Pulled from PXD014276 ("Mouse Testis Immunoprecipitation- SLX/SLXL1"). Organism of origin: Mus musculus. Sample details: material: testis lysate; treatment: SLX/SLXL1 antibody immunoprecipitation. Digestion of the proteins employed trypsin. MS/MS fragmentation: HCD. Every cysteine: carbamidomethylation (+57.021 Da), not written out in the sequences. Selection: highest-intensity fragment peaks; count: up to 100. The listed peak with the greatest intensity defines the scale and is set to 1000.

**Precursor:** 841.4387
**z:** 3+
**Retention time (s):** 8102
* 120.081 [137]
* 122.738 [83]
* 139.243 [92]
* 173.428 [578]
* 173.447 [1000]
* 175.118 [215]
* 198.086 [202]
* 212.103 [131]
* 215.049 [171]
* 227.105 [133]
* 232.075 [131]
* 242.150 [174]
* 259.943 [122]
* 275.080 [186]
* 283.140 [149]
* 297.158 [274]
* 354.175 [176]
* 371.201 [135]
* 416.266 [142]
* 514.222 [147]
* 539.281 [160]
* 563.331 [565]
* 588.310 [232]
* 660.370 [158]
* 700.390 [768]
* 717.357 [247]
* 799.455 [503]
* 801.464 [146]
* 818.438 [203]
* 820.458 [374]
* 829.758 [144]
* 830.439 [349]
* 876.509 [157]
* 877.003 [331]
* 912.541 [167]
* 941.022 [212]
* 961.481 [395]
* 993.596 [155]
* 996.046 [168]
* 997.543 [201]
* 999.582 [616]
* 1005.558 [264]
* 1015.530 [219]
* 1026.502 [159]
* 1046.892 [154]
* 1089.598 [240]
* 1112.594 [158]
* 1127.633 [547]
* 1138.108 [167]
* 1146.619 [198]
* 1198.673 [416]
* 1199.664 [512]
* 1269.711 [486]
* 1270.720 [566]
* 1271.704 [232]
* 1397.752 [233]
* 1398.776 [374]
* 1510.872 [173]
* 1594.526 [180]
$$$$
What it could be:
1. ACGGPAQELGALQAAQSLVHFQLR [confident, 99%]
Mods: only the fixed ones | Theoretical neutral mass: 2521.2860 Da | Bond coverage: 15 of 23 | Order not fixed by the main ion series: A1-C2, G3-Q7, L9-A11, Q22-L23
Identified fragments: 700.390 y5; 999.582 y8; 1270.720 y11 isotope; 563.331 y4; 1127.633 y9; 799.455 y6; 1269.711 y11; 1198.673 y10; 297.158 int. PAQ; 1397.752 y12; 175.118 y1; 941.022 y17++; 275.080 int. CGG; 354.175 int. GPAQ; 242.150 int. LGA; 1510.872 y13; 996.046 y18-H2O++; 912.541 y7; 539.281 int. PAQEL; 876.509 y16++; 283.140 int. GGPA; 416.266 y3; 120.081 immonium F; 212.103 int. GGP; 232.075 b2